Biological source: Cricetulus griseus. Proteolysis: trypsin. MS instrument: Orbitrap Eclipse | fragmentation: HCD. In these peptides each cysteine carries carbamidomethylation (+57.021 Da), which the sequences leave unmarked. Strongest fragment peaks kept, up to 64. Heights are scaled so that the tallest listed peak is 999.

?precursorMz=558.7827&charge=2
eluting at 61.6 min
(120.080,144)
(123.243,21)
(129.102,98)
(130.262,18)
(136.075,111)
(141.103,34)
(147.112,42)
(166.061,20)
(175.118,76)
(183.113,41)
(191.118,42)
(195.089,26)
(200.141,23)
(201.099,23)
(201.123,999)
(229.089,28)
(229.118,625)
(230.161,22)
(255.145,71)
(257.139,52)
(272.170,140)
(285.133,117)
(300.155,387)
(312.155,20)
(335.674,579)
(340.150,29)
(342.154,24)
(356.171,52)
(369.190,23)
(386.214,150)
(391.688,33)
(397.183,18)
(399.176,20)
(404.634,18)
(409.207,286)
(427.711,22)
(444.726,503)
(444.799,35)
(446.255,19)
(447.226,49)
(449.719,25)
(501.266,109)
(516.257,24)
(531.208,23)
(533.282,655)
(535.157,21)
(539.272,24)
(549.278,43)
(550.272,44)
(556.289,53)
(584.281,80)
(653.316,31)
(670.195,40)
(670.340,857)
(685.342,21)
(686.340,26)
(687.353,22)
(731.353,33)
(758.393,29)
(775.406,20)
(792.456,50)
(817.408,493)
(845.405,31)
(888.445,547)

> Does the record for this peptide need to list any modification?
No modification to report.

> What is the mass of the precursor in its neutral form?
1115.551 Da, calculated as (m/z − 1.00728) × 2.

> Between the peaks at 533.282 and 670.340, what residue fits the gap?
That is a gap of 137.058, so it matches histidine (H) (residue mass 137.059).

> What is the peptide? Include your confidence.
DIAFHFNPR 0.99

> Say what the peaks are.
  120.08 imm F
  175.12 y1
  201.12 a2
  229.12 b2
  255.15 y2-17
  257.14 int FH-28
  272.17 y2
  285.13 int FH
  300.16 b3
  335.67 y5^2+
  356.17 int AFH
  369.19 y3-17
  386.21 y3
  399.18 int HFN
  409.21 y6^2+
  444.73 y7^2+
  447.23 b4
  501.27 y8^2+
  516.26 y4-17
  533.28 y4
  550.27 precursor-17^2+
  556.29 a5
  584.28 b5
  653.32 y5-17
  670.34 y5
  731.35 b6
  817.41 y6
  888.45 y7

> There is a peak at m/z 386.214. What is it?
The peak at m/z 386.214 is assigned to y3, which represents the last 3 residues (NPR), charge 1+.